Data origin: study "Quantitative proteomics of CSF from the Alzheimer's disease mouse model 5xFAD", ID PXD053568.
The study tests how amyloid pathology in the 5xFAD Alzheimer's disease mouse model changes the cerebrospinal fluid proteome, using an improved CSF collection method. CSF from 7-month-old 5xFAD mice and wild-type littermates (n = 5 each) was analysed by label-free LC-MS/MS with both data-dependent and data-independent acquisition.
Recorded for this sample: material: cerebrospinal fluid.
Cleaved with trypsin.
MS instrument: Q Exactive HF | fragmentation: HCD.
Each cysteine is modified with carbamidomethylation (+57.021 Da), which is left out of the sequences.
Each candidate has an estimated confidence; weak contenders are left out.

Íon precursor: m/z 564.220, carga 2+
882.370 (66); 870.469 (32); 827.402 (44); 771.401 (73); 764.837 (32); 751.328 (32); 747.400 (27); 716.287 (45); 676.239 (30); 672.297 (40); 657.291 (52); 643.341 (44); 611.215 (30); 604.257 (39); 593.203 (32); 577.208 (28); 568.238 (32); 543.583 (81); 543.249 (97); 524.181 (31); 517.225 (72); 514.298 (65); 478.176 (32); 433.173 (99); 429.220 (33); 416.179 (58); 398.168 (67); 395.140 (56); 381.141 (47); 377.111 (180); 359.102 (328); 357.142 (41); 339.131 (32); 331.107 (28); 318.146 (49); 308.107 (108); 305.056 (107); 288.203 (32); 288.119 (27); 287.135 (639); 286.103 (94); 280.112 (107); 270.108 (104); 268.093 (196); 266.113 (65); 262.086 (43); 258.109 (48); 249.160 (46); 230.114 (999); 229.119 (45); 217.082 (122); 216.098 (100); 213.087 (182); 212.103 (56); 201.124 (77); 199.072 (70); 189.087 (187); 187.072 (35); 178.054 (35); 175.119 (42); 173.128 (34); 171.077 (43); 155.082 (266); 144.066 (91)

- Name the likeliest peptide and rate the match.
  1) DTCFSTEGPN | 0.99

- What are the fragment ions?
  155.082 is internal GP, 187.072 is internal EG, 189.087 is a2, 199.072 is b2-H2O, 212.103 is y2-H2O, 213.087 is y2-NH3, 217.082 is b2, 230.114 is y2, 262.086 is internal TC, 270.108 is y3-NH3, 280.112 is internal CF-CO, 287.135 is y3, 288.119 is internal TEG, 308.107 is internal CF, 359.102 is b3-H2O, 377.111 is b3, 395.140 is internal CFS, 398.168 is y4-H2O, 416.179 is y4, 517.225 is y5, 524.181 is b4, 593.203 is b5-H2O, 604.257 is y6, 611.215 is b5, 751.328 is y7

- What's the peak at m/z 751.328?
  Peak at m/z 751.328, assigned y7: the last 7 residues (FSTEGPN), charge 1+.

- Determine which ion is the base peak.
  The annotation at m/z 230.114 is y2, which stands for the last 2 residues (PN), charge 1+.